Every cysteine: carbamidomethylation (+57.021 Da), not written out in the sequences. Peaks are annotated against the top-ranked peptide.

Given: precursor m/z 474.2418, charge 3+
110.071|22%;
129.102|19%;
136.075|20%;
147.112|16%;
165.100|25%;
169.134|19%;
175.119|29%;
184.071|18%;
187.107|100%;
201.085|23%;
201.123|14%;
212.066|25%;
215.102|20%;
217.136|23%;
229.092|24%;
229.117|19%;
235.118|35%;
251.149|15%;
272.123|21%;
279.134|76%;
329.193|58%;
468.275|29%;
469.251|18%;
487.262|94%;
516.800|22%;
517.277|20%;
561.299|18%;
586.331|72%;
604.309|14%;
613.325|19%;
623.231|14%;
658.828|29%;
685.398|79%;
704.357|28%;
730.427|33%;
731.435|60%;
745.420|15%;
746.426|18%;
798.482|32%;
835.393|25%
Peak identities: 175.119 y1, 329.193 y3, 165.100 y3²⁺, 487.262 y5, 586.331 y6, 685.398 y7, 798.482 y8, 468.275 y9²⁺, 516.800 y10²⁺, 229.092 b2, 623.231 b5, 835.393 b7, 469.251 y5-H2O, 212.066 b2-NH3, 235.118 int. PH, 251.149 int. HI, 110.071 imm(H)
Proposed peptide: NNCPHIVVGTPGR
ID confidence: confident, 99%
Not ruled out: none
Modifications: only the fixed ones | Chemical formula: C59H97N21O18S | Monoisotopic mass: 1419.7041 Da | Error: -0.4 ppm

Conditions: The sample: material: salivary glands (mature females); extract: soluble protein, trypsin digest. The digesting enzyme was trypsin. These spectra were measured on Q Exactive Plus.